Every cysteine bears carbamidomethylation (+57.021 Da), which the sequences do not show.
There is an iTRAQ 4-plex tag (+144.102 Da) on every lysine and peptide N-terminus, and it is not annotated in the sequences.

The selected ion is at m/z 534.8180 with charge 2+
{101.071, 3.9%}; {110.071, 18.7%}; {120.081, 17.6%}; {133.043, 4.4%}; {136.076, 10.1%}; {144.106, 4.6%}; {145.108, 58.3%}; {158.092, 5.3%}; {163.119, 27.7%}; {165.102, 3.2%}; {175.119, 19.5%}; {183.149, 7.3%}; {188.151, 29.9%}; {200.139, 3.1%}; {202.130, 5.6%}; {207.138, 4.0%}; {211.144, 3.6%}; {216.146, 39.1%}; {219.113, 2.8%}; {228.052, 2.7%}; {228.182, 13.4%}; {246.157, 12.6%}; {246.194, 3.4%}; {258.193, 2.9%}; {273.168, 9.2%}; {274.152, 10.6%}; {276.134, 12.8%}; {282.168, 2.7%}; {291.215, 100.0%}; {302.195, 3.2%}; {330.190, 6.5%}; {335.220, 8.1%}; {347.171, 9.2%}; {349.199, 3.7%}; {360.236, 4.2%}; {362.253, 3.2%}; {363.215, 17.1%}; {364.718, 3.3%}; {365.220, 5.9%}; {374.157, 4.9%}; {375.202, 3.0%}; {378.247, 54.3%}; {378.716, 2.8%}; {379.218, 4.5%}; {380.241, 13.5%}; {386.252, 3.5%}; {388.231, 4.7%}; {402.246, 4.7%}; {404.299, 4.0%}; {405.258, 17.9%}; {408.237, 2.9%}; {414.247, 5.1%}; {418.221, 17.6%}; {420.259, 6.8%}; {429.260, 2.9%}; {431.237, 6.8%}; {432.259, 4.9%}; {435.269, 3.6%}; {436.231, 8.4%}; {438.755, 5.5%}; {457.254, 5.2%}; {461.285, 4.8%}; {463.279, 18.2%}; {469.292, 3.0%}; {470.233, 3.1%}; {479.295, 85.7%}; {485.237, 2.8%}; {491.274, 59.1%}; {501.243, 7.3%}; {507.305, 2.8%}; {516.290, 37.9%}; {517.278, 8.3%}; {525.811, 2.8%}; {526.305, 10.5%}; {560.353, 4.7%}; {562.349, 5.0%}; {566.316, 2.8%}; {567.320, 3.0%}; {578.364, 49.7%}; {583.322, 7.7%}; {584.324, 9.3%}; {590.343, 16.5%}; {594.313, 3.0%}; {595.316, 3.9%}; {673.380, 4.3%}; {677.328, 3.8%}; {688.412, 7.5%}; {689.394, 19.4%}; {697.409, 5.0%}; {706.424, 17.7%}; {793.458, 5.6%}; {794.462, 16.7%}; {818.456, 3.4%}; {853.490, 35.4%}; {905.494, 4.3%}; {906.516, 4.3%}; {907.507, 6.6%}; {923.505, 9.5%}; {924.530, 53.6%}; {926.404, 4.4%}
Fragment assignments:
291.215: y1 +K
378.247: y2 +S
479.295: y3 +T
578.364: y4 +V
706.424: y5 +Q
853.490: y6 +F
216.146: b1 +A
363.215: b2 +F
491.274: b3 +Q
590.343: b4 +V
360.236: y2-H2O
461.285: y3-H2O
560.353: y4-H2O
688.412: y5-H2O
689.394: y5-NH3
673.380: b5-H2O
188.151: a1
335.220: a2
463.279: a3
562.349: a4
525.811: prec-H2O 2+
526.305: prec-NH3 2+
276.134: FQ internal
375.202: FQV internal
101.071: Q immonium
120.081: F immonium
145.108: cleaved tag
Proposed sequence: AFQVTSK
Confidence: almost certain, 99%
Elemental formula: C43[13C]6H81N11[15N]2O13
Monoisotopic mass: 1067.6219 Da
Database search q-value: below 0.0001

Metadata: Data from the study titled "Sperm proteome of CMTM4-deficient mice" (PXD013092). The sample was sourced from Mus musculus. Experimental condition: material: sperm; itraq mix: Cmtm4 knockout and wild type. The sample was digested using trypsin. Data were collected on Q Exactive.